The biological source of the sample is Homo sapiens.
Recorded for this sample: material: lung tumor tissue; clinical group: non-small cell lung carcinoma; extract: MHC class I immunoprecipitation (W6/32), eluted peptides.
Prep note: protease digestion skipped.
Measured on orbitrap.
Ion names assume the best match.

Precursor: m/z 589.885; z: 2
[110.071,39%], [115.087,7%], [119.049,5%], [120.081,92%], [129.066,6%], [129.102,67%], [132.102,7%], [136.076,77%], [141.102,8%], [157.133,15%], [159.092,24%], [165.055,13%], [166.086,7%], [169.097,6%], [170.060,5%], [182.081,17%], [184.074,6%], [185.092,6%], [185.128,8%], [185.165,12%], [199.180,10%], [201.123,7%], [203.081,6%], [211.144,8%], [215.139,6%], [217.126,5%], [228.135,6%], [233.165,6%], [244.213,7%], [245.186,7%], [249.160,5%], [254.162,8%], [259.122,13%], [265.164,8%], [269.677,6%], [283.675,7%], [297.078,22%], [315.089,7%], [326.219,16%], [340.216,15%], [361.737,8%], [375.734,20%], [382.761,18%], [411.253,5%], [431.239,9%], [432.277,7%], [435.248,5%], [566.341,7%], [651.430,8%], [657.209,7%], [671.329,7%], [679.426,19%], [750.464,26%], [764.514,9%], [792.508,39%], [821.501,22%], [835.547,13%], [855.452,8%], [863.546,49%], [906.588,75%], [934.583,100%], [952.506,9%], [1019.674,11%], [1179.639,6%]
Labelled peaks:
ion	m/z
y1	132.102
y2	245.186
b2	211.144
b5	566.341
b5++	283.675
b6	679.426
b6++	340.216
b7	792.508
b8	863.546
b8++	432.277
b9	934.583
a6	651.430
a7	764.514
a8	835.547
a9	906.588
Possible peptides:
1. LPARQLLAAIL, probability 99%
Calculated monoisotopic mass: 1177.7547 Da | Intensity explained: 34% | Bonds covered: 7 of 10 | Protein: Serine/threonine-protein kinase PLK3 (PLK3, Q9H4B4) | Taxon: Homo sapiens | Precursor neutral mass: 1177.755 Da